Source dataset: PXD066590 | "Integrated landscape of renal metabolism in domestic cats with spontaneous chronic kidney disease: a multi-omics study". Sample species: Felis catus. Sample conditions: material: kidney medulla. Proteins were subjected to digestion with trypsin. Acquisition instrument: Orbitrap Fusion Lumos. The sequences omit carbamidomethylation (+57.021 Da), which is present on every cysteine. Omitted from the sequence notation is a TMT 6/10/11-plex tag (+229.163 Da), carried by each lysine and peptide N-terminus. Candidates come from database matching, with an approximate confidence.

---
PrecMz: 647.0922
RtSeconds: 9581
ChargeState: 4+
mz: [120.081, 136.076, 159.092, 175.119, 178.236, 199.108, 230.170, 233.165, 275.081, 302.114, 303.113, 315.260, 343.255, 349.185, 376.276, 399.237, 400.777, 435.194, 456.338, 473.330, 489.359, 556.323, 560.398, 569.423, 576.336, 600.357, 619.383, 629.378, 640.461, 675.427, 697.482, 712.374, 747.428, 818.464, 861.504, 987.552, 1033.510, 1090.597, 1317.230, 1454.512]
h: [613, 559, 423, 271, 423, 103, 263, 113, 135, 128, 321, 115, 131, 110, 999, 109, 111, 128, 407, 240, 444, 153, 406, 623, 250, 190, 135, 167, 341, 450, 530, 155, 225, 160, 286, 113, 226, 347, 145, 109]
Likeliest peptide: LLLAGYDDFNCNVWDALK - 99%
Modifications: only the fixed ones; Error: -0.2 ppm; From protein: G protein subunit beta 1 (GNB1, A0ABI8AFA2); Position in protein: 284-301
Annotated peaks:
120.081  imm F
136.076  imm Y
159.092  imm W
230.170  cleaved tag
275.081  internal NC
302.114  internal WD
315.260  a1+
343.255  b1+
376.276  y1+
456.338  b2+
489.359  y2+
560.398  y3+
569.423  b3+
640.461  b4+
675.427  y4+
697.482  b5+
861.504  y5+
1090.597  b8+